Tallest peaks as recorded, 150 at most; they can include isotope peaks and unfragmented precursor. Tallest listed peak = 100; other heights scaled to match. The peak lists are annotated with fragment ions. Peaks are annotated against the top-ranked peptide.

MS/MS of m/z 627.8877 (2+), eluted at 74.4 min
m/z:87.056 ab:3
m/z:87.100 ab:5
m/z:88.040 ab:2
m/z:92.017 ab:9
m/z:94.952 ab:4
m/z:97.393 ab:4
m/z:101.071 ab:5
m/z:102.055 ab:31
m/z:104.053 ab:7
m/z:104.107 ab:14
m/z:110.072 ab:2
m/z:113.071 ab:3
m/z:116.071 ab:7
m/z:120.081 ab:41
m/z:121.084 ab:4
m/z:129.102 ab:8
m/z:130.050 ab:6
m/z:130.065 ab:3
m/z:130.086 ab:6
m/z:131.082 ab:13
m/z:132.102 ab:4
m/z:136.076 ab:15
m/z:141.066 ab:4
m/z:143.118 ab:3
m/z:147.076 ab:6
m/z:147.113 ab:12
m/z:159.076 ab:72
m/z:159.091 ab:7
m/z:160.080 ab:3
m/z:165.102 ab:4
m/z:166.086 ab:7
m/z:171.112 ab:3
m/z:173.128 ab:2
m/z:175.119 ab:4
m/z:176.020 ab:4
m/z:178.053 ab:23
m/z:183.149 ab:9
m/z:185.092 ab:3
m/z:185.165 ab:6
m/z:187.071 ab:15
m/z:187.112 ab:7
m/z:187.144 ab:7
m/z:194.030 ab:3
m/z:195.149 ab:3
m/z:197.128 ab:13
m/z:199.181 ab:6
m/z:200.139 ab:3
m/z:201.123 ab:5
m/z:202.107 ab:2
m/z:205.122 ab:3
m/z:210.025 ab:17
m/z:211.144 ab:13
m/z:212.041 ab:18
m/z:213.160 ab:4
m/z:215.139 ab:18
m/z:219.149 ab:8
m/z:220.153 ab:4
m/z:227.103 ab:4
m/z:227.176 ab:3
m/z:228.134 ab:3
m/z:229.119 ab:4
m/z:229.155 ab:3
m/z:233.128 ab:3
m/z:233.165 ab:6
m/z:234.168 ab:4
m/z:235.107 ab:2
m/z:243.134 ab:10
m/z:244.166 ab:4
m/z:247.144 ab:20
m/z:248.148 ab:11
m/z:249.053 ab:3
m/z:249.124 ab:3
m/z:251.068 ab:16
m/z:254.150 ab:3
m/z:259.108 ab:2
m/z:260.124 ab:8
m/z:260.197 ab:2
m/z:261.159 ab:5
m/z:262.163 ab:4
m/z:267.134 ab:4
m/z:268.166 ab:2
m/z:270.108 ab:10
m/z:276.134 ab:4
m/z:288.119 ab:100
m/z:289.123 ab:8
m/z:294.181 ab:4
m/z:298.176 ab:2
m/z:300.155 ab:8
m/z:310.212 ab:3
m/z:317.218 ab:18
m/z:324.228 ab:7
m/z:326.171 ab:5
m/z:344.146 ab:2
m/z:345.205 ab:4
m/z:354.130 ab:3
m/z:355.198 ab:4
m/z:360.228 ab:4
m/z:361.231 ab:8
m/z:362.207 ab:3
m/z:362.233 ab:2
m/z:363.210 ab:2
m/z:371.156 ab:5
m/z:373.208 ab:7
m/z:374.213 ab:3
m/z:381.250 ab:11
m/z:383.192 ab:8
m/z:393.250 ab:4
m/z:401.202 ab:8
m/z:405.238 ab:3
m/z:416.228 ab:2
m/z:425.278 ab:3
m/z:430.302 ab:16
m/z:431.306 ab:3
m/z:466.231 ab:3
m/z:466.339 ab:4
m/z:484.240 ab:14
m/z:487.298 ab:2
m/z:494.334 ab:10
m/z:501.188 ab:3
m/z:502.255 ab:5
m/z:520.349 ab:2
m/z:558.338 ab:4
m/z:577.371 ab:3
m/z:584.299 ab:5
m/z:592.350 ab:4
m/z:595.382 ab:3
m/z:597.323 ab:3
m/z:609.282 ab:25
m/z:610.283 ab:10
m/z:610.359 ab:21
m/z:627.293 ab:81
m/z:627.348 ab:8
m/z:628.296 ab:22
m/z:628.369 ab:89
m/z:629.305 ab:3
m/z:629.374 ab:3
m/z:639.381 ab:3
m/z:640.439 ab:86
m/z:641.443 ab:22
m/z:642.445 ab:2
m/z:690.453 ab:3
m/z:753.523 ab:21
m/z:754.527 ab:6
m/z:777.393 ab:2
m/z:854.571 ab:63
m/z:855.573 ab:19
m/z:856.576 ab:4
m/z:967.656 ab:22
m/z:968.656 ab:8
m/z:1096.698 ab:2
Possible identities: no confident match
Measured neutral mass: 1253.761 Da

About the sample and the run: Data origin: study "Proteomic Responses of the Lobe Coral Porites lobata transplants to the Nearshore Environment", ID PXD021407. Material from Porites lobata was analysed. Sample conditions: material: coral fragment; extract: host S9 post-mitochondrial protein fraction, tryptic digest. The peptides result from digestion with trypsin. Mass spectrometer Q Exactive, fragmentation HCD.